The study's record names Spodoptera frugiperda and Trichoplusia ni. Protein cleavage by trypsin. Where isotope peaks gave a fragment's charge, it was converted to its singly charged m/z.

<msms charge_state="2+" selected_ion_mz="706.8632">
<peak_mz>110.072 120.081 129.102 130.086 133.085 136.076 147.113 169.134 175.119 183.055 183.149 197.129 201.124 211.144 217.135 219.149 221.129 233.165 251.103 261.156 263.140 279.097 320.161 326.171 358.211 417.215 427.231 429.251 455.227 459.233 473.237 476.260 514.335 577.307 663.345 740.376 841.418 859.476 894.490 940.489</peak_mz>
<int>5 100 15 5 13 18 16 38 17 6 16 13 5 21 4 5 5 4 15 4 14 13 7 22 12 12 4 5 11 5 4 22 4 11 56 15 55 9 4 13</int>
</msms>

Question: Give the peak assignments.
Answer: imm F 120.081, imm Y 136.076, y1 175.119, a2 197.129, VT internal 201.124, b3 326.171, b4-H2O 455.227, y4-NH3 459.233, b4 473.237, y4 476.260, y5 577.307, y6 740.376, y7 841.418, y8 940.489

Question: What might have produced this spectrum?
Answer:
  (pyro)-QLTFVTYTPFGR (prob. 0.99)

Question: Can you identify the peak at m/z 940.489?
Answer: m/z 940.489 = y8; the last 8 residues (VTYTPFGR), charge 1+.

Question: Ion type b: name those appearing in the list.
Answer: b3 and b4.